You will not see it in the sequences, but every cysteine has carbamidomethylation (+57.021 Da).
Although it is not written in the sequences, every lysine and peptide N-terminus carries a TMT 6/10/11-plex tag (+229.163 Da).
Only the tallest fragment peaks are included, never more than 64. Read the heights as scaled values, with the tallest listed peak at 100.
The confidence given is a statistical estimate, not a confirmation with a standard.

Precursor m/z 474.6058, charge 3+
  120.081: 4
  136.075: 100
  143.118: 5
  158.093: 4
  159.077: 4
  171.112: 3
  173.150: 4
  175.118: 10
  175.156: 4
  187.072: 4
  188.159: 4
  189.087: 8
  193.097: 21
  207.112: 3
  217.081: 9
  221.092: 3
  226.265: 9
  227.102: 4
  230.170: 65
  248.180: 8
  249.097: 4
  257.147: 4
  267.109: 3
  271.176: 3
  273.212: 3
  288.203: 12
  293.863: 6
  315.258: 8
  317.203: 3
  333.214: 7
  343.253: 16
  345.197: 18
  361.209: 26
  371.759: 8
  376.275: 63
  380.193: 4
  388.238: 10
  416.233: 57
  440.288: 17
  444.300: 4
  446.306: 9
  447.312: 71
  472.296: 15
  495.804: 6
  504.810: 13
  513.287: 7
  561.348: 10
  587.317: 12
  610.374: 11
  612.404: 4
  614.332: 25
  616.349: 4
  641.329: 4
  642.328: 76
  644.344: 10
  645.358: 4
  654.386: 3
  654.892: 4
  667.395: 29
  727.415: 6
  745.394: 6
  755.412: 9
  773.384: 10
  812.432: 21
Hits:
1. DAPELGYAK (prob. 99%)
Formula: C59[13C]8H106N12[15N]2O19
Calculated monoisotopic mass: 1420.7968 Da
Matched intensity: 66%
Cleavages seen: 8 of 8
Protein match: Nuclear protein localization protein 4 homolog (NPLOC4, Q8TAT6)
Residues the ladder does not order: none
What each peak is:
imm(Y): 136.075
internal-LG-CO: 143.118
internal-LG: 171.112
internal-GY-CO: 193.097
internal-GY: 221.092
internal-PE: 227.102
cleaved tag: 230.170
a1: 317.203
b1: 345.197
y1: 376.275
a2: 388.238
b2: 416.233
y2: 447.312
b3: 513.287
y3: 610.374
a4: 614.332
b4: 642.328
y4: 667.395
a5: 727.415
b5: 755.412
b6: 812.432

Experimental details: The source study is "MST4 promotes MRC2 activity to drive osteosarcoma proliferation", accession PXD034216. The specimen is from Homo sapiens. The sample: strain: SaOS-2; material: osteosarcoma cells; tmt mix: MST4 overexpression and empty vector control, three replicates each. The proteins had been digested by trypsin. Instrument used: Orbitrap Fusion. Fragmentation used: HCD.